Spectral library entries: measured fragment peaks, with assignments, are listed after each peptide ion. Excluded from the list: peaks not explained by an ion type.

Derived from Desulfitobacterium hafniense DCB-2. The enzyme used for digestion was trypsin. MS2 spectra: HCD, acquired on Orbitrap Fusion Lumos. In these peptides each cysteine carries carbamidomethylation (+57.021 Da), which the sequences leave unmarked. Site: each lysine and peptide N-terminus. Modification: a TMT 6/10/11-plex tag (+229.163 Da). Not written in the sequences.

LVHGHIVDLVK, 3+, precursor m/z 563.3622
110.072(100) [imm. H]
167.094(34) [HG-CO internal]
195.089(13) [HG internal]
223.156(9) [HI-CO internal]
230.171(55) [tag ion]
251.152(4) [HI internal]
290.196(5) [b3^2]
294.157(3) [VHG internal]
315.261(15) [a1]
318.708(5) [b4^2]
328.188(6) [IVD internal]
343.256(34) [b1]
376.278(47) [y1]
387.237(36) [b5^2]
414.330(5) [a2]
442.325(40) [b2]
475.347(26) [y2]
550.827(4) [b8^2]
551.390(9) [a3]
579.385(38) [b3]
588.432(30) [y3]
608.413(3) [a4]
636.406(56) [b4]
703.459(27) [y4]
745.469(6) [a5]
773.465(9) [b5]
802.528(26) [y5]
915.611(5) [y6]
Certainty: confident

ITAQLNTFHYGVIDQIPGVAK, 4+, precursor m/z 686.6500
101.072(5) [imm. Q]
110.072(28) [imm. H]
120.082(5) [imm. F]
155.082(32) [PG internal]
229.119(3) [ID internal]
230.171(19) [tag ion]
244.094(9) [DQ internal]
254.151(10) [PGV internal]
273.136(6) [HY-CO internal]
301.131(5) [HY internal]
315.262(3) [a1]
320.163(3) [YGV internal]
325.189(3) [PGVA internal]
343.257(6) [b1]
350.734(47) [y5^2]
376.278(23) [y1]
444.304(3) [b2]
447.316(57) [y2]
457.223(3) [HYGV internal]
515.342(10) [b3]
546.384(18) [y3]
603.406(46) [y4]
619.847(3) [b9-NH3^2]
628.357(32) [b9^2]
643.401(22) [b4]
700.459(100) [y5]
700.883(3) [b10-H2O^2]
709.889(18) [b10^2]
729.890(3) [b11-NH3^2]
738.400(46) [b11^2]
756.485(10) [b5]
787.934(31) [b12^2]
844.477(9) [b13^2]
870.529(10) [b6]
901.991(27) [b14^2]
953.565(6) [b7-H2O]
957.009(2) [b15-H2O^2]
966.021(18) [b15^2]
971.577(20) [b7]
1090.650(7) [a8]
1100.637(9) [b8-H2O]
1118.646(34) [b8]
1255.707(6) [b9]
Certainty: confident

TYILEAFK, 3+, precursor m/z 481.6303
102.055(15) [imm. E]
120.081(44) [imm. F]
136.076(5) [imm. Y]
215.140(5) [LE-CO internal]
230.171(36) [tag ion]
243.135(6) [LE internal]
262.177(3) [y2^2]
303.224(4) [a1]
331.219(27) [b1]
376.278(100) [y1]
466.289(15) [a2]
476.274(6) [b2-H2O]
494.284(84) [b2]
523.347(50) [y2]
579.374(20) [a3]
594.384(30) [y3]
607.369(82) [b3]
692.458(2) [a4]
705.417(7) [y4-H2O]
720.453(26) [b4]
723.428(13) [y4]
821.501(4) [a5]
849.496(13) [b5]
850.499(13) [b5 iso1]
Certainty: confident

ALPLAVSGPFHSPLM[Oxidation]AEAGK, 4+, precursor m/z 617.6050
102.055(4) [imm. E]
110.072(17) [imm. H]
155.082(7) [GP internal]
173.093(6) [AE-CO internal]
191.086(4) [M[Oxidation]A-CO internal]
201.088(8) [AE internal]
219.081(5) [M[Oxidation]A internal]
225.099(7) [HS internal]
230.171(17) [tag ion]
273.213(5) [a1]
301.209(18) [b1]
358.181(4) [PLM[Oxidation] internal]
376.278(16) [y1]
386.298(7) [a2]
414.294(87) [b2]
433.300(78) [y2]
469.222(4) [PFHS internal]
504.337(89) [y3]
511.347(7) [b3]
596.437(10) [a4]
615.370(7) [y4-H2O]
624.432(75) [b4]
633.381(21) [y4]
660.391(10) [b11^2]
667.474(9) [a5]
694.903(6) [b12-H2O^2]
695.469(100) [b5]
703.907(23) [b12^2]
704.415(40) [y5]
752.433(7) [b13^2]
787.456(4) [y6-CH4SO]
794.538(15) [b6]
808.976(24) [b14^2]
837.433(4) [y14^2]
881.570(8) [b7]
882.495(4) [b15^2]
920.584(3) [b8-H2O]
922.485(3) [y16^2]
938.592(7) [b8]
997.594(19) [y8-CH4SO]
1061.591(7) [y8]
1084.626(10) [y9-CH4SO]
1148.622(4) [y9]
1154.722(4) [a10]
1182.715(9) [b10]
Certainty: confident

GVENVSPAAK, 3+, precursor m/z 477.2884
102.056(2) [imm. E]
141.104(12) [PA-CO internal]
157.099(4) [SP-CO internal]
169.099(10) [PA internal]
185.094(3) [SP internal]
187.109(1) [VS internal]
230.172(17) [tag ion]
238.121(1) [SPA-H2O internal]
240.136(2) [PAA internal]
256.132(2) [SPA internal]
259.199(1) [a1]
287.194(7) [b1]
308.208(13) [y4^2]
358.269(10) [a2]
376.280(22) [y1]
386.264(24) [b2]
447.318(46) [y2]
487.313(6) [a3]
515.308(40) [b3]
518.355(42) [y3]
601.357(13) [a4]
611.341(1) [b4-H2O]
612.326(1) [b4-NH3]
615.409(51) [y4]
629.352(100) [b4]
700.426(13) [a5]
702.442(5) [y5]
728.421(11) [b5]
787.459(2) [a6]
797.444(3) [b6-H2O]
815.454(5) [b6]
Certainty: confident

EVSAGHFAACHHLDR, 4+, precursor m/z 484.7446
110.072(100) [imm. H]
120.082(14) [imm. F]
133.044(6) [imm. C(cam)]
158.093(3) [y1-NH3]
167.094(7) [GH-CO internal]
175.120(31) [y1]
191.119(7) [FA-CO internal]
195.089(7) [GH internal]
219.114(9) [FA internal]
223.157(5) [HL-CO internal]
230.172(5) [tag ion]
251.152(7) [HL internal]
257.141(5) [HF-CO internal]
270.104(3) [CH-CO internal]
270.650(17) [y4^2]
273.121(5) [y2-NH3]
275.127(3) [HH internal]
285.137(4) [HF internal]
290.148(11) [y2]
298.099(4) [CH internal]
331.220(5) [a1]
339.180(9) [y5^2]
359.216(18) [b1]
366.180(3) [HLD internal]
386.206(2) [y3-NH3]
403.233(34) [y3]
405.722(24) [b6^2]
419.196(6) [y6^2]
421.868(4) [y10^3]
430.290(5) [a2]
454.715(7) [y7^2]
458.285(16) [b2]
479.257(12) [b7^2]
490.233(11) [y8^2]
514.776(14) [b8^2]
517.323(3) [a3]
523.266(5) [y4-NH3]
527.307(10) [b3-H2O]
540.293(39) [y4]
545.318(27) [b3]
550.295(6) [b9^2]
563.768(8) [y9^2]
588.360(7) [a4]
598.344(4) [b4-H2O]
616.355(21) [b4]
645.382(3) [a5]
673.377(73) [b5]
677.352(16) [y5]
782.441(4) [a6]
810.436(7) [b6]
837.384(10) [y6]
908.421(11) [y7]
979.459(9) [y8]
1126.528(6) [y9]
Certainty: confident